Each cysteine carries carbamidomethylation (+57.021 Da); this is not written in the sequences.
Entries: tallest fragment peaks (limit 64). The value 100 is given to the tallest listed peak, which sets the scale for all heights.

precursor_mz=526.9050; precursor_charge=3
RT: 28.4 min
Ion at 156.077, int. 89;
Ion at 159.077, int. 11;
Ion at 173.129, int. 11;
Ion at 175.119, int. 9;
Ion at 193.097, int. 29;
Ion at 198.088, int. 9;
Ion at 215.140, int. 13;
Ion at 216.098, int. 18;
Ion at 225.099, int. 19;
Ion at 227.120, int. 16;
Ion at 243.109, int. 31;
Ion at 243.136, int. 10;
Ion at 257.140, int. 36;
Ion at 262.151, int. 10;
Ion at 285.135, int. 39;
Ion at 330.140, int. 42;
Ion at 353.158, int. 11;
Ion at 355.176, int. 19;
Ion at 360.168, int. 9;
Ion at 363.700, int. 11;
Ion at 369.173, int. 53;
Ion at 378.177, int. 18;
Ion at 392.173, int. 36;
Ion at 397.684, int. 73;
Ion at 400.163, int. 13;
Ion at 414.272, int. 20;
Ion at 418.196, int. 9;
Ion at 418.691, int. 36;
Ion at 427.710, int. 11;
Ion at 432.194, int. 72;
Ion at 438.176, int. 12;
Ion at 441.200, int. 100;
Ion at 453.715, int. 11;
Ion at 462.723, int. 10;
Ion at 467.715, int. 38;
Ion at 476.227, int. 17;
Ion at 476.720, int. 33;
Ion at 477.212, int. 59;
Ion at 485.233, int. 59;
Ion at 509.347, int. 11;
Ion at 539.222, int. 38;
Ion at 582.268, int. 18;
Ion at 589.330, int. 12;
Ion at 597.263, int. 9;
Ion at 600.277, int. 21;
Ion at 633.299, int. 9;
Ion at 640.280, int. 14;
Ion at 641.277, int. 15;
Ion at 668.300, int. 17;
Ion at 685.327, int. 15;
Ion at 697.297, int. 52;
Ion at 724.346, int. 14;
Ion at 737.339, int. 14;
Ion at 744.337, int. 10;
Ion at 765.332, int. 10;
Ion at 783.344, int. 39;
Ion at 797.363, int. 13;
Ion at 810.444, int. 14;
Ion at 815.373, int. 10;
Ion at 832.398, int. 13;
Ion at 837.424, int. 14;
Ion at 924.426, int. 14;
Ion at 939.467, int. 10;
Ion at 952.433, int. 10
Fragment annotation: y1+ +H 156.077, y2+ +S 243.109, y3+ +S 330.140, y4+ +F 477.212, y5+ +Y 640.280, y6+ +G 697.297, b4+ 438.176, b5+ +T 539.222, b7+ +PF 783.344, b7++ 392.173, y2-H2O+ 225.099, b7-H2O+ 765.332, a2+ 159.077, int. NHT 353.158
First choice: GENHTPFVGYFSSH
ID confidence: 99%
Modified residues: none | Molecular formula: C72H95N19O22 | Mass error: +2.1 ppm | Backbone bonds with an ion: 9 of 13 | Measured neutral mass: 1577.693 Da | Specificity: one end was not made by the enzyme | Residues whose order the peaks leave open: G1-H4, P6-F7

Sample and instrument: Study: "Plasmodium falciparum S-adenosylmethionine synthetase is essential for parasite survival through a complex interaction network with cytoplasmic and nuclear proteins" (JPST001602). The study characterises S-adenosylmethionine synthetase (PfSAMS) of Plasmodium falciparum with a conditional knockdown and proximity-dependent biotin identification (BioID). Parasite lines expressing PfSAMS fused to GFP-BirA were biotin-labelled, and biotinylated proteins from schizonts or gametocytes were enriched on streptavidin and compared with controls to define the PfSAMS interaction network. Experimental condition: organism: Plasmodium falciparum; strain: NF54; extract: streptavidin pull-down of biotinylated proteins; method: nanoLC-MS/MS Orbitrap Exploris 480 DDA positive mode. Proteolytic enzyme: trypsin. Fragmentation mode: HCD.